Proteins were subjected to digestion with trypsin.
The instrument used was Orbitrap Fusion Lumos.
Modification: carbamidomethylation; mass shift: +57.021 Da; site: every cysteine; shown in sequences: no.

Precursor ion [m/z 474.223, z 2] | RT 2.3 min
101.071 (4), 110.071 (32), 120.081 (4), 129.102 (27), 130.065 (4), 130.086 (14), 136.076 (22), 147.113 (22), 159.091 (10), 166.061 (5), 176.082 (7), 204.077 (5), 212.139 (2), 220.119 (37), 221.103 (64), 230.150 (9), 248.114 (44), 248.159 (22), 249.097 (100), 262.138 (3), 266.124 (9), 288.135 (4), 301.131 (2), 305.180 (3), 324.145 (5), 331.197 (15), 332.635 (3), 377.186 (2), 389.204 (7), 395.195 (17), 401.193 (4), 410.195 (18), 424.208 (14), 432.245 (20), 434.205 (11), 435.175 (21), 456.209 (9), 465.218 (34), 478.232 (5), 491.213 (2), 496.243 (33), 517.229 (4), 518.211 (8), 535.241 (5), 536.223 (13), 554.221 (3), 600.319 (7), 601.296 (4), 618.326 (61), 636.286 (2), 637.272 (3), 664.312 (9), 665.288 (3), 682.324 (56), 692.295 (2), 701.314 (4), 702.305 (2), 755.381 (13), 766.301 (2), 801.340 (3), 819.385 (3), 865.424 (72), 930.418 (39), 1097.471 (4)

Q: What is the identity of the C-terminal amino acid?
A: Lysine (K).

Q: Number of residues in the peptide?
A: It has 7 residues.

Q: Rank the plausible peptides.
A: QHWTM(+15.99)TK [near certain, 99%]

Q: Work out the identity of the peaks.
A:
ion	m/z
y1	147.113
y2	248.159
y3	395.195
y4	496.243
y5	682.324
y6	819.385
y6^2	410.195
b2	266.124
b6	801.340
y1-H2O	129.102
y1-NH3	130.086
y2-H2O	230.150
y3-CH4SO	331.197
y3-H2O	377.186
y4-CH4SO	432.245
y4-H2O	478.232
y5-CH4SO	618.326
y5-H2O	664.312
y5-NH3	665.288
y6-CH4SO	755.381
y6-H2O^2	401.193
b2-H2O	248.114
b2-NH3	249.097
b3-NH3	435.175
b4-H2O	535.241
b4-NH3	536.223
b5-CH4SO	636.286
a1	101.071
a3	424.208
p-H2O^2	465.218
internal-WT	288.135
internal-HW	324.145
immonium H	110.071
immonium W	159.091

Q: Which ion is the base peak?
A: Assignment for m/z 249.097: b2-NH3, i.e. the first 2 residues (QH), charge 1+ after loss of ammonia.

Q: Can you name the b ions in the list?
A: b2 and b6.

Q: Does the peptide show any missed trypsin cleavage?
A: It has none.

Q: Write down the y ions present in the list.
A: y1, y2, y3, y4, y5 and y6.